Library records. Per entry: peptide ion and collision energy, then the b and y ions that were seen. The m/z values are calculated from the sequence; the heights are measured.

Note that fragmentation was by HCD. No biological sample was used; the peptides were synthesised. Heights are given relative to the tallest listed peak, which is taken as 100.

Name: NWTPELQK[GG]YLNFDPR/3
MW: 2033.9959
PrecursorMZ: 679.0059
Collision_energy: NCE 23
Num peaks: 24
272.172 75 y2
301.130 56 b2
387.199 3 y3
402.177 22 b3
534.267 5 y4
556.280 1 b8²⁺
583.801 3 y8²⁺
637.812 1 b9²⁺
647.831 1 y9²⁺
648.310 17 y5
694.354 2 b10²⁺
704.373 3 y10²⁺
741.357 1 b6
751.375 2 b11²⁺
761.394 8 y6
768.894 1 y11²⁺
817.420 100 y12²⁺
867.944 86 y13²⁺
869.415 2 b7
882.423 12 b13²⁺
924.457 5 y7
1111.553 1 b8
1274.616 1 b9
1387.700 1 b10

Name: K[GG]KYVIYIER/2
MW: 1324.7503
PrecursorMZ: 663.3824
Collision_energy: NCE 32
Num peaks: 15
175.119 17 y1
304.162 6 y2
371.240 25 b2
417.246 6 y3
534.303 10 b3
542.313 4 y8²⁺
580.309 17 y4
633.372 7 b4
693.393 20 y5
746.456 4 b5
792.461 32 y6
909.519 2 b6
955.525 100 y7
1083.620 22 y8
1151.646 2 b8

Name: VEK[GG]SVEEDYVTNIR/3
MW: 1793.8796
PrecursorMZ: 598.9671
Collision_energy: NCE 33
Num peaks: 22
175.119 8 y1
229.118 14 b2
288.203 5 y2
301.685 1 y5²⁺
329.182 2 b5²⁺
402.246 14 y3
471.256 10 b3
503.294 100 y4
515.738 1 b8²⁺
558.288 8 b4
602.362 67 y5
657.357 7 b5
765.425 28 y6
786.399 6 b6
880.452 25 y7
915.442 2 b7
1009.495 13 y8
1030.469 12 b8
1138.537 8 y9
1193.532 4 b9
1237.606 3 y10
1324.638 4 y11

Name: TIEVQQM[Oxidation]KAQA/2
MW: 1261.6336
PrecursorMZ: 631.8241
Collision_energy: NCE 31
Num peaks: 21
215.139 100 b2
218.114 17 y2
289.151 3 y3
344.182 83 b3
410.703 5 y7²⁺
417.246 18 y4
443.250 15 b4
487.752 4 b8²⁺
523.271 8 b9²⁺
524.758 3 y9²⁺
564.281 21 y5
571.309 3 b5
581.300 2 y10²⁺
587.300 5 b10²⁺
692.340 18 y6
699.367 4 b6
820.398 30 y7
846.403 5 b7
919.467 34 y8
1045.535 19 b9
1048.509 45 y9